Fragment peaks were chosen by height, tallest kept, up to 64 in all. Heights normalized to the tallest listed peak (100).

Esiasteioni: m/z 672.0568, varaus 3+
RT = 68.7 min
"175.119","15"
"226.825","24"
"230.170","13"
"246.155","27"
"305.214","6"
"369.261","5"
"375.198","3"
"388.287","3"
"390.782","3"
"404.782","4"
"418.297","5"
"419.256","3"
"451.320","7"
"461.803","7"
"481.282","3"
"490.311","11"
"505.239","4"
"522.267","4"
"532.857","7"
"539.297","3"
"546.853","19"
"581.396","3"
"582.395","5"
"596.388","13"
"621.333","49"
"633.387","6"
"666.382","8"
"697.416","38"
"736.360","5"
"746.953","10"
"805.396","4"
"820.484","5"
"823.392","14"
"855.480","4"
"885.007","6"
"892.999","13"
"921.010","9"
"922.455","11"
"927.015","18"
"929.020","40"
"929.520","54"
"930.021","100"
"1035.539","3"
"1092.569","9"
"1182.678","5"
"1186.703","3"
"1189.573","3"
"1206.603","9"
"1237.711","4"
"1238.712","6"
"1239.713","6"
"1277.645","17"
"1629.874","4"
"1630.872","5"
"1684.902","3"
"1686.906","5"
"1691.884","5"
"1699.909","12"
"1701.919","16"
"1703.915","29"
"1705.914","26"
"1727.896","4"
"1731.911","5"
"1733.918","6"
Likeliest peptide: (+304.21)-K(+304.21)ANGLVSDVFEAR
P(correct): 99%
PTMs: a TMTpro tag on the N-terminus and a TMTpro tag on K1
Formula: C77[13C]14H150N20[15N]4O26
Theoretical neutral mass: 2013.1504 Da
Error: -0.9 ppm
Residues whose order the peaks leave open: none
Fragment matches: 175.12: y1; 246.16: y2; 305.21: intact tag; 369.26: b1^2; 375.20: y3; 404.78: b2^2; 461.80: b3^2; 490.31: b4^2; 505.24: y4-NH3; 522.27: y4; 546.85: b5^2; 596.39: b6^2; 621.33: y5; 666.38: precursor-NH3^3; 697.42: b8^2; 736.36: y6; 746.95: b9^2; 820.48: b10^2; 823.39: y7; 885.01: b11^2; 922.46: y8; 1035.54: y9; 1092.57: y10; 1189.57: y11-NH3; 1206.60: y11; 1277.65: y12

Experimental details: Digestion: trypsin. MS used: Orbitrap Fusion Lumos.